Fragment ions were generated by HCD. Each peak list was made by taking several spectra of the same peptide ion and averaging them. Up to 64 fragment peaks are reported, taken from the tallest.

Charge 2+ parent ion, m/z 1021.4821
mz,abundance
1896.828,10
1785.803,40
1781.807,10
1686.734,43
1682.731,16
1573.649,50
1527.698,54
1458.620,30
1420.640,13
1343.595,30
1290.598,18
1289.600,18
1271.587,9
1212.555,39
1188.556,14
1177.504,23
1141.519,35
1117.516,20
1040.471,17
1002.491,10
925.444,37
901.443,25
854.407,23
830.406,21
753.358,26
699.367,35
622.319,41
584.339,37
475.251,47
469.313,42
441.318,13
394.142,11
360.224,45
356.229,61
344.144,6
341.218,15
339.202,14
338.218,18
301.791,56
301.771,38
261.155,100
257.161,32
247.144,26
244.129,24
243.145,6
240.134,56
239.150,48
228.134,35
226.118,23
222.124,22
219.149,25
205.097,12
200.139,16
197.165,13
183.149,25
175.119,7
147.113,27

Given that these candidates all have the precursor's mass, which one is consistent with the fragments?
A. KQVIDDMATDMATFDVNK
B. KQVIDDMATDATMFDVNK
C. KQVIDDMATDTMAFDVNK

KQVIDDMATDATMFDVNK, option B. Matched b and y ions per candidate: 26 for A, 30 for B and 26 for C.

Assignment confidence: very high
Fragment ions: 147.113 y1; 200.139 int(QV-CO); 228.134 int(QV); 239.150 b2-H2O; 240.134 b2-NH3; 243.145 y2-H2O; 244.129 y2-NH3; 257.161 b2; 261.155 y2; 338.218 b3-H2O; 339.202 b3-NH3; 341.218 int(QVI); 344.144 int(IDD); 356.229 b3; 360.224 y3; 394.142 int(MFD); 441.318 a4; 469.313 b4; 475.251 y4; 584.339 b5; 622.319 y5; 699.367 b6; 753.358 y6; 830.406 b7; 854.407 y7; 901.443 b8; 925.444 y8; 1002.491 b9; 1040.471 y9; 1117.516 b10; 1141.519 y10; 1188.556 b11; 1212.555 y11; 1271.587 b12-H2O; 1289.600 b12; 1290.598 b12 isotope; 1343.595 y12; 1420.640 b13; 1458.620 y13; 1573.649 y14; 1682.731 b15; 1686.734 y15; 1781.807 b16; 1785.803 y16; 1896.828 y17-NH3